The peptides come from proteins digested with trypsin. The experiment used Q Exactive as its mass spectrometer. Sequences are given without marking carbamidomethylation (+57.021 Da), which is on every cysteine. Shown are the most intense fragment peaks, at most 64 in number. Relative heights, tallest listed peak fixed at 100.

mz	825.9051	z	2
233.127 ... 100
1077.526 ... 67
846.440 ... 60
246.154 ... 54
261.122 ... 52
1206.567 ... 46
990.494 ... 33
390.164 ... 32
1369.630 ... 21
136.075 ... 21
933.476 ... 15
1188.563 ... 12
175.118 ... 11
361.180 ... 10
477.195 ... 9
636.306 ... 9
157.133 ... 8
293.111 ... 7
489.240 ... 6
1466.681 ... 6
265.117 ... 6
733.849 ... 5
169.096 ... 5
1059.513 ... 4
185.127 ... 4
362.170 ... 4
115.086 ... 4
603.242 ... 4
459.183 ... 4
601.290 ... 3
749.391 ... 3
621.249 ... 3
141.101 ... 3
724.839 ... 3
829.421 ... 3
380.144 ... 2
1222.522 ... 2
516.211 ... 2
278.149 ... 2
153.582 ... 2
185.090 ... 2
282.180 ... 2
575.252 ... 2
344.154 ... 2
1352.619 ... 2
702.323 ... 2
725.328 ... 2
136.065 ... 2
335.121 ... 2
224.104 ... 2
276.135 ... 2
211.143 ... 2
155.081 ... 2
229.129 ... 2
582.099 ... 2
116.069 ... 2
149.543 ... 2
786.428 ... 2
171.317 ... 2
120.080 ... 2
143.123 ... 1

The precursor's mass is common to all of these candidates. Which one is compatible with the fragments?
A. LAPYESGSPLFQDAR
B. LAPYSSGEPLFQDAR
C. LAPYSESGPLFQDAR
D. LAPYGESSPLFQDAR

Choose A, LAPYESGSPLFQDAR. Matches among the b and y ions: 16 for A, 13 for B, 14 for C and 14 for D.

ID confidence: 99%
Fragment assignments:
imm. F	120.080
imm. Y	136.075
int AP-CO	141.101
a(2)+	157.133
int AP	169.096
y(1)+	175.118
int SP	185.090
b(2)+	185.127
int PL	211.143
y(2)-NH3+	229.129
int PY-CO	233.127
y(2)+	246.154
int PY	261.122
int YE-CO	265.117
int FQ	276.135
b(3)+	282.180
int YE	293.111
y(3)-NH3+	344.154
y(3)+	361.180
int YES	380.144
int PYE	390.164
int PYES	477.195
y(4)+	489.240
int PLFQD	601.290
int PYESGS	621.249
y(5)+	636.306
y(13)-H2O++	724.839
y(13)-NH3++	725.328
y(13)++	733.849
y(6)+	749.391
y(7)-NH3+	829.421
y(7)+	846.440
y(8)+	933.476
y(9)+	990.494
y(10)-H2O+	1059.513
y(10)+	1077.526
y(11)-H2O+	1188.563
y(11)+	1206.567
y(12)+	1369.630
y(13)+	1466.681